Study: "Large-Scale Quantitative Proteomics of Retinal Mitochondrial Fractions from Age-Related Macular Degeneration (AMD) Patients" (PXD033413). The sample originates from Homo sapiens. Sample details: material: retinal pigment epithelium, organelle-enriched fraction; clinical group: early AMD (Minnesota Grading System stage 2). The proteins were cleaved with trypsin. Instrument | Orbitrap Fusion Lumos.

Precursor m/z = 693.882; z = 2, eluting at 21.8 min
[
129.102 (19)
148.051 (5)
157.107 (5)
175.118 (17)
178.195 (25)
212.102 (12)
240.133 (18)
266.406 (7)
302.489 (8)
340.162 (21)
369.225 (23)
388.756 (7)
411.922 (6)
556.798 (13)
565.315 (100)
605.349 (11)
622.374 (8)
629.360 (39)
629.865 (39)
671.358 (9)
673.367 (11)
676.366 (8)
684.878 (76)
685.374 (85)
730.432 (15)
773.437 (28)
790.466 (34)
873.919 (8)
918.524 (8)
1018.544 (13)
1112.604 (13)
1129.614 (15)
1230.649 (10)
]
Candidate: EKPNQPAPRPPR
Certainty: 99%
Mods: none
Chemical formula: C60H99N21O17
Explained intensity: 81%
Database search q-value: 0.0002
Source protein: UBX domain-containing protein 6 (UBXN6, Q9BZV1)
Position in protein: 34-45
Species: Homo sapiens
Stretches of unproven order: P3-N4, P6-A7, P8-R9
Fragment ions:
157.11,y1-H2O
175.12,y1
212.10,int. PN
240.13,b2-H2O
340.16,int. PNQ
369.23,y3
556.80,y10-NH3^2
565.32,y10^2
605.35,y5-NH3
622.37,y5
629.36,y11^2
629.87,y11^2 iso1
684.88,precursor-H2O^2
685.37,precursor-NH3^2
773.44,y7-NH3
790.47,y7
918.52,y8
1018.54,b9
1112.60,y10-NH3
1129.61,y10